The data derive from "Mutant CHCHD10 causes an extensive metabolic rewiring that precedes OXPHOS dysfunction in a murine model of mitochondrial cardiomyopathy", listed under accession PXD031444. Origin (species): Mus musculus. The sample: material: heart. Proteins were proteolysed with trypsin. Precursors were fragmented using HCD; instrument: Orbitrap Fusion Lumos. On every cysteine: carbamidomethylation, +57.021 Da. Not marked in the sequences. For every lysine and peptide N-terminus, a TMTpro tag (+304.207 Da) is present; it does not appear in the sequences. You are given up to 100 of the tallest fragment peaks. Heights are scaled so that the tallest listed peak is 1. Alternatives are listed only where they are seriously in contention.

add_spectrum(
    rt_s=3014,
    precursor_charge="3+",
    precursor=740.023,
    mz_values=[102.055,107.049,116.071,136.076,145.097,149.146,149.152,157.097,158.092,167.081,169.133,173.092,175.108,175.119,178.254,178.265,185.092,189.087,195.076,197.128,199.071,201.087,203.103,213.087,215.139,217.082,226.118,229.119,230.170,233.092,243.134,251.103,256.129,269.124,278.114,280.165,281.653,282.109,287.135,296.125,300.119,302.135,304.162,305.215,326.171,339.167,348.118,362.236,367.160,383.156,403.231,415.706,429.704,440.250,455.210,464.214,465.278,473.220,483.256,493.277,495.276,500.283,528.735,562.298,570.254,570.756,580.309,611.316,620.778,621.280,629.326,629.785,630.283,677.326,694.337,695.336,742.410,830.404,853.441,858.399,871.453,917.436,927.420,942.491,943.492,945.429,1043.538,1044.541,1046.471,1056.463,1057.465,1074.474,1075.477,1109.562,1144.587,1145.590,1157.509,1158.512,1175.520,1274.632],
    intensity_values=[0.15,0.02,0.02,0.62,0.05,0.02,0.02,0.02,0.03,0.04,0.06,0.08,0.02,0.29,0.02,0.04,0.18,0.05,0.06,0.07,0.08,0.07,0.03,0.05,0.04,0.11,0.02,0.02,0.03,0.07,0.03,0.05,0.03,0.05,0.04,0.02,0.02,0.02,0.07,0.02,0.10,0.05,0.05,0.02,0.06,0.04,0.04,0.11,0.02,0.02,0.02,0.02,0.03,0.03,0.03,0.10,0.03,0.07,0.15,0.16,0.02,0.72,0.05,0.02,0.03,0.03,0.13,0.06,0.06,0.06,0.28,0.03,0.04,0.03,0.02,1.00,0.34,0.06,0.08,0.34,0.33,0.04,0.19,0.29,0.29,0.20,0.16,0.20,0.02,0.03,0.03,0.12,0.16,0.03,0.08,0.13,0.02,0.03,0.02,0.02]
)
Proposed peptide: GMSDYSETTAEIEPVER
Estimated probability: 0.99
Modifications: only the fixed ones
Calculated monoisotopic mass: 2217.0432 Da
Matched intensity: 82%
Backbone bonds with an ion: 16 of 16
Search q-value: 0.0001
From protein: Titin (Ttn, A2ASS6)
Protein positions: 31213-31229
What each peak is: 102.055 = imm. E, 136.076 = imm. Y, 145.097 = int TA-28, 158.092 = y1-17, 169.133 = int PV-28, 173.092 = int TA, 175.108 = int TT-28, 175.119 = y1, 185.092 = int TT-18, 189.087 = int SE-28, 197.128 = int PV, 199.071 = int SE-18, 201.087 = int AE, 203.103 = int TT, 215.139 = int EI-28, 217.082 = int SE, 229.119 = int VE, 233.092 = int YS-18, 243.134 = int EI, 251.103 = int YS, 287.135 = y2-17, 302.135 = int TAE, 304.162 = y2, 305.215 = tag ion, 326.171 = int EPV, 362.236 = b1, 403.231 = y3, 465.278 = a2, 483.256 = y4-17, 493.277 = b2, 500.283 = y4, 562.298 = b3-18, 580.309 = b3, 611.316 = y5-18, 629.326 = y5, 677.326 = b4-18, 695.336 = b4, 742.410 = y6, 830.404 = a5, 853.441 = y7-18, 858.399 = b5, 871.453 = y7, 917.436 = a6, 927.420 = b6-18, 942.491 = y8, 943.492 = y8 isotope, 945.429 = b6, 1043.538 = y9, 1044.541 = y9 isotope, 1056.463 = b7-18, 1057.465 = b7-18 isotope, 1074.474 = b7, 1144.587 = y10, 1157.509 = b8-18, 1158.512 = b8-18 isotope, 1175.520 = b8